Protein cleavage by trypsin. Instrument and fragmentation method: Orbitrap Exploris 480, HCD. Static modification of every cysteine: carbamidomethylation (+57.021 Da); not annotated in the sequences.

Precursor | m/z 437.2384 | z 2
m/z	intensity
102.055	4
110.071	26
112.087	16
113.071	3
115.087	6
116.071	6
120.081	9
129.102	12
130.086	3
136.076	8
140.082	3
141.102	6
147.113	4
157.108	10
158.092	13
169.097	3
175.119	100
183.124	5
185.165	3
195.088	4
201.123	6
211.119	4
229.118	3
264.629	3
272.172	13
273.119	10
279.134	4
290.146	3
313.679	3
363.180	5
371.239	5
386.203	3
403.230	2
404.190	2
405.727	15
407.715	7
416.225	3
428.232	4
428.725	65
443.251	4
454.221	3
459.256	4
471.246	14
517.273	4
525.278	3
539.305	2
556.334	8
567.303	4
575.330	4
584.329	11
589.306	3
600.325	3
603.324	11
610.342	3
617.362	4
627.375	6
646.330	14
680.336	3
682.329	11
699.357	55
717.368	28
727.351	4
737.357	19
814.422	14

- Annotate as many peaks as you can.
  - 112.087: Imm-R-NH3
- 157.108: y1-H2O
- 158.092: y1-NH3
- 175.119: y1
- 201.123: LD-CO internal
- 211.119: b2-NH3
- 229.118: LD internal
- 273.119: y2-NH3
- 290.146: y2
- 386.203: y3-NH3
- 403.230: y3
- 428.232: parent-H2O 2+
- 428.725: parent-NH3 2+
- 443.251: a4
- 454.221: b4-NH3
- 471.246: b4
- 556.334: a5
- 567.303: b5-NH3
- 584.329: b5
- 589.306: y4
- 646.330: y5
- 682.329: b6-NH3
- 699.357: b6
- 717.368: y6

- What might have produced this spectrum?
  RAGWLDR
Estimated probability: 99%

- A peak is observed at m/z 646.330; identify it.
  Ion: y5. m/z: 646.330. Corresponds to the last 5 residues (GWLDR), charge 1+.